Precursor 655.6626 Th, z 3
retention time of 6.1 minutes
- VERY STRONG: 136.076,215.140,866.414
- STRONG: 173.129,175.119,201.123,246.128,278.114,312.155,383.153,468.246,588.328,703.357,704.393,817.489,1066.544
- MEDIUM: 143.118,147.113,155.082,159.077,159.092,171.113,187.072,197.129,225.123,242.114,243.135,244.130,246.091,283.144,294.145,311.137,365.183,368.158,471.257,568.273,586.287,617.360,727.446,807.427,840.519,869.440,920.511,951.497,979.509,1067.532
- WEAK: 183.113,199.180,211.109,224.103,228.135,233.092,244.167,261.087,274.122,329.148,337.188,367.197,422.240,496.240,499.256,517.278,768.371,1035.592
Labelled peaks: [(136.076, "immonium Y"), (159.092, "immonium W"), (175.119, "y1"), (215.140, "a2"), (224.103, "int PGS-H2O"), (225.123, "b2-H2O"), (242.114, "int PGS"), (243.135, "b2"), (312.155, "b3-H2O"), (329.148, "int PGSS"), (499.256, "int PGSSGL"), (588.328, "y4"), (703.357, "y5"), (768.371, "b9-H2O"), (866.414, "y6"), (979.509, "y7"), (1066.544, "y8")]
Ranked matches:
1. EISAPGSSGLSIYDNWIR: fairly high, 90%
Modified residues: none
Molecular formula: C87H133N23O29
Calculated mass: 1963.9640 Da
Mass error: +1.0 ppm
Intensity explained: 39%
Backbone bonds with an ion: 7 of 17
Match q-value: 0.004
From protein: Aminopeptidase NAALADL1 (Naaladl1, Q7M758)
Position in protein: 477-494
Species: Mus musculus
Precursor neutral mass: 1963.966 Da

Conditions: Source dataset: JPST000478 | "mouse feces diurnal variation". In terms of species, the sample is from Mus musculus. Sample details: material: feces. Enzyme: trypsin. Instrument | Q Exactive.